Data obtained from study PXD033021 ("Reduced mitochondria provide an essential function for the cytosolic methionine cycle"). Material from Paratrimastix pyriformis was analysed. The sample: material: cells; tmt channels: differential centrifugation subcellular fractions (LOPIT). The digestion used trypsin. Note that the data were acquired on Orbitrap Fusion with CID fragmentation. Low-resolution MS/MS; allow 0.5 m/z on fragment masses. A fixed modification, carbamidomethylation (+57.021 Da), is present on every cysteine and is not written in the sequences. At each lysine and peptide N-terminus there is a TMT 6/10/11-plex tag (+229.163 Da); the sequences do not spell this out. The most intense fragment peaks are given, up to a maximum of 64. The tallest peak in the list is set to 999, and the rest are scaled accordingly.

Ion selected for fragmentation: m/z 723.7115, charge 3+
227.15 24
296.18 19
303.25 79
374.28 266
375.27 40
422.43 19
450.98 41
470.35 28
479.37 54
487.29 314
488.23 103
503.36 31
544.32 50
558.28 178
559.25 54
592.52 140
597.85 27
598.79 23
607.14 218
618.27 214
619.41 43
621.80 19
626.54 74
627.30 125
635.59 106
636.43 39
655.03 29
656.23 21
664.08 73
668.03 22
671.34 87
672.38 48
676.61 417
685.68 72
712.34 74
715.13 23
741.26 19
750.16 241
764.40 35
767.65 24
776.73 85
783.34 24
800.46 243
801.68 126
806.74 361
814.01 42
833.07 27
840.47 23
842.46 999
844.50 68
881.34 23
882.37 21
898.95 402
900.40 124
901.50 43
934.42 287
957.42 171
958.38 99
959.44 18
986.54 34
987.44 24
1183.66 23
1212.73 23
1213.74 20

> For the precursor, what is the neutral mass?
The neutral mass is 2168.113 Da, from (m/z − 1.00728) × 3.

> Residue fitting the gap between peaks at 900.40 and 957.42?
A residue mass of 57.02, that of glycine (G), matches the observed gap of 57.02.

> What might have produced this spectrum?
AMADPQGGPESVELALAQR
Assignment confidence: confident

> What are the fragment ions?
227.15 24 unknown
296.18 19 unknown
303.25 79 y2+
374.28 266 y3+
375.27 40 y3+ isotope
422.43 19 unknown
450.98 41 unknown
470.35 28 unknown
479.37 54 unknown
487.29 314 y4+
488.23 103 y4+ isotope
503.36 31 b3+
544.32 50 unknown
558.28 178 y5+
559.25 54 y5+ isotope
592.52 140 b10++
597.85 27 unknown
598.79 23 unknown
607.14 218 y11++
618.27 214 b4+
619.41 43 b4+ isotope
621.80 19 unknown
626.54 74 unknown
627.30 125 unknown
635.59 106 y12++ or b11++
636.43 39 unknown
655.03 29 unknown
656.23 21 unknown
664.08 73 unknown
668.03 22 unknown
671.34 87 y6+
672.38 48 y6+ isotope
676.61 417 b12-H2O++
685.68 72 unknown
712.34 74 unknown
715.13 23 unknown
741.26 19 unknown
750.16 241 b13++
764.40 35 unknown
767.65 24 unknown
776.73 85 y15++
783.34 24 unknown
800.46 243 y7+
801.68 126 unknown
806.74 361 b14++
814.01 42 unknown
833.07 27 unknown
840.47 23 unknown
842.46 999 unknown
844.50 68 unknown
881.34 23 unknown
882.37 21 unknown
898.95 402 b16++
900.40 124 b7+
901.50 43 b7+ isotope
934.42 287 b17++
957.42 171 b8+
958.38 99 b8+ isotope
959.44 18 unknown
986.54 34 y9+
987.44 24 y9+ isotope
1183.66 23 b10+
1212.73 23 y11+
1213.74 20 y11+ isotope

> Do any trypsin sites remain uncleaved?
None.

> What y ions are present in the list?
y2, y3, y4, y5, y6, y7, y9, y11 and y15.

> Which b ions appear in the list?
b3, b4, b7, b8, b10, b13, b14, b16 and b17.

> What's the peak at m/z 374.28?
That's y3+ at m/z 374.28, in other words the last 3 residues (AQR), charge 1+.